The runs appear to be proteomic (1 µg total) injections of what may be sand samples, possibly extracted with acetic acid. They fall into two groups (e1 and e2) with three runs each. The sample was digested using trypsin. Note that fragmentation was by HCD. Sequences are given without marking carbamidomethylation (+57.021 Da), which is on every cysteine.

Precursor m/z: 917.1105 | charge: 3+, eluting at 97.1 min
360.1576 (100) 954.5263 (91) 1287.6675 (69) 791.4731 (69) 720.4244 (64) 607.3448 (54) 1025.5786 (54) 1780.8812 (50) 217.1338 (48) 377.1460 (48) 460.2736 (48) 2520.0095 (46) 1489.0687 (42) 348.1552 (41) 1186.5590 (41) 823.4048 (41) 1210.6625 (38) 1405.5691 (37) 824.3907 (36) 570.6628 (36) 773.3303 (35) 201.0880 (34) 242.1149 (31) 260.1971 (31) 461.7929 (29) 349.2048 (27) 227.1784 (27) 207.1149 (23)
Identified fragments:
* 260.1971 = y2+
* 460.2736 = y4+
* 607.3448 = y5+
* 720.4244 = y6+
* 791.4731 = y7+
* 954.5263 = y8+
* 1025.5786 = y9+
* 823.4048 = y14++
* 201.0880 = b2+
* 348.1552 = int. FEA
* 360.1576 = int. PFD
* 377.1460 = int. NFD
Ranked matches:
1. AENFDLAITEPFDTCAYALFEAIK | 0.90
Formula: C126H185N27O40S; Share of listed intensity explained: 52%; Bond coverage: 9 of 23; Neutral mass: 2748.310 Da; Residues the ladder does not order: A1-E2, N3-E10, P11-C15, E21-A22, I23-K24